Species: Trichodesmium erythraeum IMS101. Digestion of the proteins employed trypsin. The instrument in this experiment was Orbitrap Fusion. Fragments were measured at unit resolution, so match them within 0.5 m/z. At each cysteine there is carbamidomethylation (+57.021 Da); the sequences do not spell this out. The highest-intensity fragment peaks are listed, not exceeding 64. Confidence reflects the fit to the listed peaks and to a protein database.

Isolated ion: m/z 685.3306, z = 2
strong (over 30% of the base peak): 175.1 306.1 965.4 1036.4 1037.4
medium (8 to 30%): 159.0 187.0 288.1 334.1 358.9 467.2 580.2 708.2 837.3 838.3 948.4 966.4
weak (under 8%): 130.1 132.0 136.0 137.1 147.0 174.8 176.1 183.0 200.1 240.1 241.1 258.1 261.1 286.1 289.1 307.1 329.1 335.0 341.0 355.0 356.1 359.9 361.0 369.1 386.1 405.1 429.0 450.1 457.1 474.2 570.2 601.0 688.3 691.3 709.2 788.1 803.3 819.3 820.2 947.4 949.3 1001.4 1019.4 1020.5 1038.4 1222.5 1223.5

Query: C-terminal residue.
That is arginine (R).

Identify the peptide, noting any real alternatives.
FWAQEQIYER
Certainty: very high, 99%
Next best: none

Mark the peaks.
{"Y immonium": 136.0, "W immonium": 159.0, "y1": 175.1, "y2-H2O": 286.1, "a2": 306.1, "b2": 334.1, "b3": 405.1, "y3-NH3": 450.1, "y3": 467.2, "y4": 580.2, "y5-NH3": 691.3, "y5": 708.2, "y5 13C": 709.2, "y6-H2O": 819.3, "y6": 837.3, "y6 13C": 838.3, "y7-H2O": 947.4, "y7-NH3": 948.4, "y7-NH3 13C": 949.3, "y7": 965.4, "y7 13C": 966.4, "y8-NH3": 1019.4, "y8-NH3 13C": 1020.5, "y8": 1036.4, "y8 13C": 1037.4, "y9": 1222.5, "y9 13C": 1223.5}

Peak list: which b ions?
b2 and b3.

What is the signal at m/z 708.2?
m/z 708.2 = y5; the last 5 residues (QIYER), charge 1+.